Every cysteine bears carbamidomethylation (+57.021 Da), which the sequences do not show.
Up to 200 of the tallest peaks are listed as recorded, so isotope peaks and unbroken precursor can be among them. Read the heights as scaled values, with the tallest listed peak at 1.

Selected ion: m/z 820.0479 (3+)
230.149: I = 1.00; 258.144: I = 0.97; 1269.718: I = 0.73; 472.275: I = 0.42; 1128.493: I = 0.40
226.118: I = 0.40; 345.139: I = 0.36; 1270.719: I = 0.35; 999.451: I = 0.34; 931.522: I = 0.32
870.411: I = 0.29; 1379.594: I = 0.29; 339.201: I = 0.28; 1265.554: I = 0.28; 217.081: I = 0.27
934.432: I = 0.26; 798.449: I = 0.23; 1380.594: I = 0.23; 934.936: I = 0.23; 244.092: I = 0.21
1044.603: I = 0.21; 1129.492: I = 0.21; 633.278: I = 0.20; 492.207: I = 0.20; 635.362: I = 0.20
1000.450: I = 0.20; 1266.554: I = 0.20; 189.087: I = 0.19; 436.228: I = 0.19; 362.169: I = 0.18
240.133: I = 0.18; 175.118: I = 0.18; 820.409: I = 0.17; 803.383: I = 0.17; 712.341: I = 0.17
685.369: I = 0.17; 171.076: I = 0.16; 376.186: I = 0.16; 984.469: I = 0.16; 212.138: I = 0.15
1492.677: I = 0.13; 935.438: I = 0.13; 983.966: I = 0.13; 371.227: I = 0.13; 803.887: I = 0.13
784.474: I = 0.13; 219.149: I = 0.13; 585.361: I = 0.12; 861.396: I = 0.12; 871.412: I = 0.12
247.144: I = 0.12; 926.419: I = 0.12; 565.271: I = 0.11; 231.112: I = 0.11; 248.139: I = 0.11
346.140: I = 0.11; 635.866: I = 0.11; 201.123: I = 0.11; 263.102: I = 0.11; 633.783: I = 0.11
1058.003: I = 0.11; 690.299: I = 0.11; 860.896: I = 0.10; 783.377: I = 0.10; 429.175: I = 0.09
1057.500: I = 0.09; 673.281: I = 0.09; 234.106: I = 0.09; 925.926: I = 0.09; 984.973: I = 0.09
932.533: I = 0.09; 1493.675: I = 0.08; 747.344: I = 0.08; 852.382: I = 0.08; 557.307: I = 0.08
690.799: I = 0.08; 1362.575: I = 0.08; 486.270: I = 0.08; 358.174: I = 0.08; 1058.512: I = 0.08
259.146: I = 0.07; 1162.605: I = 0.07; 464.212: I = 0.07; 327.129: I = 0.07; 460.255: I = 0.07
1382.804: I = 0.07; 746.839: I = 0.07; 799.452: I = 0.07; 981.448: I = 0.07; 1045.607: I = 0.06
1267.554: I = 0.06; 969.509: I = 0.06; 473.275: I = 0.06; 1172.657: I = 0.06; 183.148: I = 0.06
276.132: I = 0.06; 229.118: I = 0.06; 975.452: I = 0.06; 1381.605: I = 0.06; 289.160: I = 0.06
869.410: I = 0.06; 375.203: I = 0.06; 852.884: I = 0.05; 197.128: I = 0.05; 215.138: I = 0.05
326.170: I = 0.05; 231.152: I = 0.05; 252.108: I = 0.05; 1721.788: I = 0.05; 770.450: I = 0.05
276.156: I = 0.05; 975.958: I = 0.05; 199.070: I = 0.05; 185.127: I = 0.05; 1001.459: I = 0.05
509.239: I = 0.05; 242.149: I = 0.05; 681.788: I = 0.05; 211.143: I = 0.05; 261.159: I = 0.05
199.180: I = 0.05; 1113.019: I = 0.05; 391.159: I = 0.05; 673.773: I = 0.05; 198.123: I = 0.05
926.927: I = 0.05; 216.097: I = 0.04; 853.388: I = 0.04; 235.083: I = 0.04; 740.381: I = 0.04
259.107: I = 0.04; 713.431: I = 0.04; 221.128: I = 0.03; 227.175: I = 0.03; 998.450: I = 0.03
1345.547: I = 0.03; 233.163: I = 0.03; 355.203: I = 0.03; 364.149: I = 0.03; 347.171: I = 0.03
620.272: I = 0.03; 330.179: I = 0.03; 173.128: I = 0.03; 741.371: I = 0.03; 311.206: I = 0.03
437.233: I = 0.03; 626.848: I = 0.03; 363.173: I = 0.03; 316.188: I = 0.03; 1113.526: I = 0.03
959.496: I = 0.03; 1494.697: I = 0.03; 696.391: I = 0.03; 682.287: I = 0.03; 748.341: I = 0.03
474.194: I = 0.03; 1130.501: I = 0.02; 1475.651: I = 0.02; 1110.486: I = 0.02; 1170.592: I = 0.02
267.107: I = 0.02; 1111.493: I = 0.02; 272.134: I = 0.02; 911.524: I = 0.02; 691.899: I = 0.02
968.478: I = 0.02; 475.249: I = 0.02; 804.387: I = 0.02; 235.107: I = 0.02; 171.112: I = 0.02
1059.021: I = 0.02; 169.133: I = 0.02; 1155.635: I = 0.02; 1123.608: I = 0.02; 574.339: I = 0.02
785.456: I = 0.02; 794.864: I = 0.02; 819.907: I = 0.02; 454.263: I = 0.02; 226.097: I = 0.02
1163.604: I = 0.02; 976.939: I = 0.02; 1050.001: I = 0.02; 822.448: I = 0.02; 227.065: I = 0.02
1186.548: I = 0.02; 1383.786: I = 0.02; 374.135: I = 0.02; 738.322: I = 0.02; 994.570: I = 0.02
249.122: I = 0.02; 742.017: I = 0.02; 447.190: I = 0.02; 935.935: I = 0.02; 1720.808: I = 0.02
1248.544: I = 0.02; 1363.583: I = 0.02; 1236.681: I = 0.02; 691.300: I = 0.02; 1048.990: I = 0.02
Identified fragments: 175.118 y1, 189.087 a2, 199.070 b2-H2O, 217.081 b2, 272.134 y2-NH3, 289.160 y2, 327.129 b3-H2O, 345.139 b3, 346.140 b3 iso1, 362.169 internal VFD, 363.173 internal VFD iso1, 375.203 internal QFV, 376.186 internal FDL, 391.159 internal DQF, 436.228 y3, 437.233 y3 iso1, 464.212 a4, 474.194 b4-H2O, 492.207 b4, 509.239 internal FVFD, 565.271 y4, 633.278 y10(2+), 633.783 y10(2+) iso1, 681.788 y11-NH3(2+), 682.287 y11-NH3(2+) iso1, 690.299 y11(2+), 690.799 y11(2+) iso1, 691.300 y11(2+) iso2, 712.341 y5, 738.322 y12-NH3(2+), 746.839 y12(2+), 747.344 y12(2+) iso1, 783.377 y6, 794.864 b13(2+), 803.383 y13(2+), 803.887 y13(2+) iso1, 804.387 y13(2+) iso2, 852.382 y14-NH3(2+), 852.884 y14-NH3(2+) iso1, 853.388 y14-NH3(2+) iso2, 860.896 y14(2+), 861.396 y14(2+) iso1, 870.411 y7, 871.412 y7 iso1, 925.926 y15-NH3(2+), 926.419 y15-NH3(2+) iso1, 926.927 y15-NH3(2+) iso2, 934.432 y15(2+), 934.936 y15(2+) iso1, 935.438 y15(2+) iso2, 935.935 y15(2+) iso3, 975.452 y16-NH3(2+), 975.958 y16-NH3(2+) iso1, 981.448 y8-H2O, 983.966 y16(2+), 984.469 y16(2+) iso1, 984.973 y16(2+) iso2, 999.451 y8, 1000.450 y8 iso1, 1001.459 y8 iso2, 1048.990 y17-NH3(2+), 1057.500 y17(2+), 1058.003 y17(2+) iso1, 1058.512 y17(2+) iso2, 1059.021 y17(2+) iso3, 1110.486 y9-H2O, 1111.493 y9-H2O iso1, 1113.019 y18-NH3(2+), 1113.526 y18-NH3(2+) iso1, 1128.493 y9, 1129.492 y9 iso1, 1130.501 y9 iso2, 1265.554 y10, 1266.554 y10 iso1, 1267.554 y10 iso2, 1362.575 y11-NH3, 1363.583 y11-NH3 iso1, 1379.594 y11, 1380.594 y11 iso1, 1381.605 y11 iso2, 1475.651 y12-NH3, 1492.677 y12, 1493.675 y12 iso1
Suggested sequence: TDQFVFDLLNHEESAFEFNR
ID confidence: secure
Mods: none; Molecular formula: C111H156N28O36; Theoretical neutral mass: 2457.1237 Da; Mass error: -0.7 ppm; Share of listed intensity explained: 46%; Bond coverage: 18 of 19; Source protein: Uncharacterized protein (PTTT1_LOCUS22169, A0A8J9X2B5); Residues: 93-112; Species: Phaeodactylum tricornutum; Order not fixed by the main ion series: T1-D2

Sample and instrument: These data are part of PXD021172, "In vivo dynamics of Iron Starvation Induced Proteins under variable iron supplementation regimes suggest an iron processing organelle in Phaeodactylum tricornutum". Species sampled: Phaeodactylum tricornutum. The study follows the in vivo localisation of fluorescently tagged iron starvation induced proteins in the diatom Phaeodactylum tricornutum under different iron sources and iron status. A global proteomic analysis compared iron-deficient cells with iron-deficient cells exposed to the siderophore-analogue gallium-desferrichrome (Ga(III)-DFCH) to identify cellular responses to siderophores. The sample: material: cells. Digestion protease: trypsin. Instrument | Q Exactive Plus.